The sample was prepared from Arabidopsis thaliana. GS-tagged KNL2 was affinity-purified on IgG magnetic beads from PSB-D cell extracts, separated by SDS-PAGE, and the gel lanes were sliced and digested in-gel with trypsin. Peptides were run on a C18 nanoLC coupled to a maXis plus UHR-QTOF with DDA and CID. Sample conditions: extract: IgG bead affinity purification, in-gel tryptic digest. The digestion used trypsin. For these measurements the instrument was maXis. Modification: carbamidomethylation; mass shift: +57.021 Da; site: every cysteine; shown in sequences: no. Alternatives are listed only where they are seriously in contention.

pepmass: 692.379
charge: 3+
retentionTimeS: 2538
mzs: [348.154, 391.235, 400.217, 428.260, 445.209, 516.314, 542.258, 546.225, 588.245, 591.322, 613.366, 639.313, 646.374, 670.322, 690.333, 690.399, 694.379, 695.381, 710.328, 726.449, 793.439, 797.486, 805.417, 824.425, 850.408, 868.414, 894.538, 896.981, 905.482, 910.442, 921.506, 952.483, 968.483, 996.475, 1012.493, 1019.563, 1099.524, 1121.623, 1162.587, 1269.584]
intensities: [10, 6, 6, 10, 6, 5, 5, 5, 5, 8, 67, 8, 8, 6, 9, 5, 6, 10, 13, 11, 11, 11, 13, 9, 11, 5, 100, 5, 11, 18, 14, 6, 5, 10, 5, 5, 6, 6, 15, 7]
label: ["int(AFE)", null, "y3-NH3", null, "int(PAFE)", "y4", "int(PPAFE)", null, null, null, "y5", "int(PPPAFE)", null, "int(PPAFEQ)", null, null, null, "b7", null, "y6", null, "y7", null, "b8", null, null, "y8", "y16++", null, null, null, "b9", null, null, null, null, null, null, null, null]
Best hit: GKPPPAFEQTQPALPVLER
Match probability: 99%
Mods: none; Elemental formula: C95H151N25O27; Calculated monoisotopic mass: 2074.1211 Da; Explained intensity: 55%; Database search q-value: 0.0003; Measured neutral mass: 2074.115 Da; Stretches of unproven order: G1-P3, P4-F7, T10-Q11, V16-R19